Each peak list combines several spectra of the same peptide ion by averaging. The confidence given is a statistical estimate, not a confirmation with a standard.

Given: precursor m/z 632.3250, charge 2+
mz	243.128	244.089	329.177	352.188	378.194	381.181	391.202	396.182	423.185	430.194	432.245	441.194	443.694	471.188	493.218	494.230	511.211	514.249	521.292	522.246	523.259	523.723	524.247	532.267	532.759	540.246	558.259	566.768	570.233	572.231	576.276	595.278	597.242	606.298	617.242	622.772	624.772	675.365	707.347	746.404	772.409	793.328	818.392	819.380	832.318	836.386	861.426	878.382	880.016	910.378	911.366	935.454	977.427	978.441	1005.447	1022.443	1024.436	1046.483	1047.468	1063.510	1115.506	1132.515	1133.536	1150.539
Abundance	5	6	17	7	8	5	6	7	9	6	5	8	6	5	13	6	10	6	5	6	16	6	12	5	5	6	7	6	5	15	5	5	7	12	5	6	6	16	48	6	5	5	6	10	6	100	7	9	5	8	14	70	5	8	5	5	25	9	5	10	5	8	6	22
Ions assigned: {"y4": 378.194, "y5": 493.218, "y6": 606.298, "y7": 707.347, "y8": 836.386, "y9": 935.454, "y10": 1063.510, "y11": 1150.539, "b3": 329.177, "y10-NH3": 1046.483, "y10-H2O^2": 523.259, "y11-H2O^2": 566.768, "y5 isotope": 494.230}
Sequences that fit:
- ISQVETLDSSGK [0.99]
Calculated mass: 1262.6354 Da

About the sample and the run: The sample was sourced from Zea mays. Fragment ions were generated by CID.